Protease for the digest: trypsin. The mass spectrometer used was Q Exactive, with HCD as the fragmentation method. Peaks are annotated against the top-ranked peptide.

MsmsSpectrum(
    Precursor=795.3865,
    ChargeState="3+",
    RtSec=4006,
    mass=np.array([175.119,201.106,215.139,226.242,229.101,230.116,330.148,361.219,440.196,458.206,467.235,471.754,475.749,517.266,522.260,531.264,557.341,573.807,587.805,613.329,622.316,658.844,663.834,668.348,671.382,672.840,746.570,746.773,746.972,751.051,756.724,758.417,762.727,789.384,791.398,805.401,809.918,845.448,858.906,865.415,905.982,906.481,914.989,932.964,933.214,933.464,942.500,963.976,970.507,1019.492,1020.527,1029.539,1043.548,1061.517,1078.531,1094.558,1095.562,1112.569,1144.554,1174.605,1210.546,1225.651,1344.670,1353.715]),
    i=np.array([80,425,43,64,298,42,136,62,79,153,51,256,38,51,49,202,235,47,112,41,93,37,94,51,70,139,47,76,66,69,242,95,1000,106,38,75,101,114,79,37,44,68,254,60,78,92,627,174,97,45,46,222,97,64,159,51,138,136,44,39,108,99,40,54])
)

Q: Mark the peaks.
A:
- 175.119: y1 +R
- 361.219: y3 +SV
- 557.341: y5 +PV
- 671.382: y6 +N
- 758.417: y7 +S
- 845.448: y8 +S
- 942.500: y9 +P
- 471.754: y9++
- 1043.548: y10 +T
- 1210.546: y11 +S(+79.97)
- 858.906: y15++
- 963.976: y17++ +PI
- 1078.531: y19++ +TQ
- 229.101: b2 +PM
- 330.148: b3 +T
- 458.206: b4 +Q
- 668.348: b6 +PI
- 805.401: b7 +H
- 933.464: b8 +Q
- 467.235: b8++
- 1061.517: b9 +Q
- 531.264: b9++
- 1174.605: b10 +I
- 587.805: b10++
- 1112.569: y11-H3PO4
- 1225.651: y12-H3PO4
- 613.329: y12-H3PO4++
- 1353.715: y13-H3PO4
- 809.918: y15-H3PO4++
- 914.989: y17-H3PO4++
- 1019.492: y18-NH3++
- 1029.539: y19-H3PO4++
- 440.196: b4-H2O
- 522.260: b9-H2O++
- 622.316: b11-H3PO4++
- 1344.670: b12-H3PO4
- 672.840: b12-H3PO4++
- 865.415: b16-H3PO4++
- 201.106: a2
- 762.727: precursor-H3PO4+++
- 789.384: precursor-H2O+++
- 230.116: int(TQ)

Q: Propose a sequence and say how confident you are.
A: PMTQPIHQQIS(+79.97)TPSSNPVSVR - fairly high